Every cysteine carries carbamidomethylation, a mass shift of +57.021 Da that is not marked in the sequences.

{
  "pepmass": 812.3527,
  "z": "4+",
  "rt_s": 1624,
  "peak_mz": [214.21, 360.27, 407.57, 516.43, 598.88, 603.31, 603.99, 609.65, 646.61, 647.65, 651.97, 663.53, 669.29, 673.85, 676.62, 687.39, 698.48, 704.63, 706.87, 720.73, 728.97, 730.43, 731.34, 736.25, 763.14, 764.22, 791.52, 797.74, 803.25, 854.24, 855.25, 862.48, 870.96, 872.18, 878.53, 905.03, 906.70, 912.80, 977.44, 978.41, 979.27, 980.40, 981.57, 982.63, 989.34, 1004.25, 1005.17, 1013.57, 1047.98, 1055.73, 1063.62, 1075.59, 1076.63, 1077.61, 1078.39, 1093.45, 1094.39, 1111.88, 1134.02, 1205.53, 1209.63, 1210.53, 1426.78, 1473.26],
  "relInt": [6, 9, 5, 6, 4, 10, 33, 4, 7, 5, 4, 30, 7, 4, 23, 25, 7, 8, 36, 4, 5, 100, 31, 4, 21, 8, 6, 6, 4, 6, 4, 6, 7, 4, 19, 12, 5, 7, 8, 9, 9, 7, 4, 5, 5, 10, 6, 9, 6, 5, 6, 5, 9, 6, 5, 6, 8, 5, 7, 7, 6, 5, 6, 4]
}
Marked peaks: 360.27 is y3 +QGR, 603.31 is y5 +NE, 763.14 is y6 +C, 878.53 is y7 +D, 979.27 is y8 +T, 1093.45 is y9 +N, 730.43 is y19+++, 862.48 is b16++, 977.44 is b18++ +TE, 1205.53 is y10-NH3, 1004.25 is b19-H2O++, 764.22 is y6 isotope, 980.40 is y8 isotope
Interpretation: VNAQDAESENKHVATETEAENTDCNEQGR (confidence 0.99)
Modifications: only the fixed ones | Chemical formula: C126H200N42O57S | Monoisotopic mass: 3245.3763 Da | Explained intensity: 33% | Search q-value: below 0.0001 | Observed mass: 3245.382 Da | Residues whose order the peaks leave open: V1-N10, K11-E16, T17-E18, A19-E20, N25-E26, Q27-R29

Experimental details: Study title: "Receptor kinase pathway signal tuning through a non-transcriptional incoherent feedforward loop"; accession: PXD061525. Sample species: Arabidopsis thaliana. Experimental condition: treatment: CLE45 peptide; material: roots; dose: 20 nM; time: 3 h treatment; extract: anti-GFP immunoprecipitate, gel lane 15-250 kDa. The sample was digested using trypsin. These spectra were measured on Orbitrap Fusion. The fragment scans are low resolution (about ±0.5 m/z).